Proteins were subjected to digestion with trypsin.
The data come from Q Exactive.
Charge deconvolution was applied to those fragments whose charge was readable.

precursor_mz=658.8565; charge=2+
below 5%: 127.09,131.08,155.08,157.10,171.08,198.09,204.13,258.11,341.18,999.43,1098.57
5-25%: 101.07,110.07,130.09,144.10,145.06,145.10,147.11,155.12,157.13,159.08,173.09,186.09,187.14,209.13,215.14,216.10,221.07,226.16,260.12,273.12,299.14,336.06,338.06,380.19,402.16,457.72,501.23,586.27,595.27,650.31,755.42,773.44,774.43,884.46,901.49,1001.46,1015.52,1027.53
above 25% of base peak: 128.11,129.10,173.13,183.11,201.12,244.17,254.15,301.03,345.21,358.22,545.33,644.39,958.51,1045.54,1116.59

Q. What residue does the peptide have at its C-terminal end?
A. Lysine, symbol K.

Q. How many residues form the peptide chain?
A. Residues: 13.

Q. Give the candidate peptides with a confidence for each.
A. VTASGQEVSLTPK (confident)

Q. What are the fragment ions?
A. 101.07 = immonium Q, 129.10 = y1-H2O, 130.09 = y1-NH3, 131.08 = int(AS-CO), 145.06 = int(SG), 145.10 = int(TA-CO), 147.11 = y1, 155.08 = int(TA-H2O), 159.08 = int(AS), 173.09 = int(TA), 173.13 = a2, 183.11 = b2-H2O, 186.09 = int(GQ), 187.14 = int(LT-CO), 198.09 = int(ASG-H2O), 201.12 = b2, 215.14 = int(LT), 216.10 = int(ASG), 226.16 = y2-H2O, 244.17 = y2, 254.15 = b3-H2O, 258.11 = int(QE), 260.12 = int(TAS), 273.12 = int(SGQ), 341.18 = b4-H2O, 345.21 = y3, 402.16 = int(SGQE), 545.33 = y5, 644.39 = y6, 755.42 = y7-H2O, 773.44 = y7, 884.46 = y8-NH3, 901.49 = y8, 958.51 = y9, 1027.53 = y10-H2O, 1045.54 = y10, 1098.57 = y11-H2O, 1116.59 = y11

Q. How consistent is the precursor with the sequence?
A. Theory gives m/z 658.8564; the error is then +0.1 ppm.

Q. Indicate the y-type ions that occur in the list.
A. y1, y2, y3, y5, y6, y7, y8, y9, y10 and y11.

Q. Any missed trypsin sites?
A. The peptide contains none.

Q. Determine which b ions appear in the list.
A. b2.